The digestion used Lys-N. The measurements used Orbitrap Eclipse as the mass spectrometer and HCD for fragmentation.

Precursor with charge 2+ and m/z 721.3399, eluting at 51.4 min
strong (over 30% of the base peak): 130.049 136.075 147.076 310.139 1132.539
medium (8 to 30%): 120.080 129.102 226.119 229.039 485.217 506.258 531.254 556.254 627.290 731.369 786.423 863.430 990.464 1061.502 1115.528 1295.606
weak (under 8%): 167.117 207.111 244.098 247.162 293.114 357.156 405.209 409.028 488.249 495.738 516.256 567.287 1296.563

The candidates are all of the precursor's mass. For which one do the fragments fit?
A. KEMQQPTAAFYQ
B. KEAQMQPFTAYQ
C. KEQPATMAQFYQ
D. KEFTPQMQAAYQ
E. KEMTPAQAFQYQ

KEFTPQMQAAYQ (D). Compare the matched b and y ions: 4 for A, 6 for B, 4 for C, 11 for D and 4 for E.

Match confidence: 99%
Assignments: imm(F) 120.080 | y1-NH3+ 130.049 | imm(Y) 136.075 | y1+ 147.076 | int(PQ) 226.119 | y2-NH3+ 293.114 | y2+ 310.139 | int(PQM) 357.156 | b3+ 405.209 | int(PQMQ) 485.217 | b4-H2O+ 488.249 | b8++ 495.738 | b4+ 506.258 | b9++ 531.254 | int(PQMQA) 556.254 | int(PQMQAA) 627.290 | b6+ 731.369 | b8+ 990.464 | b9+ 1061.502 | b10+ 1132.539 | b11+ 1295.606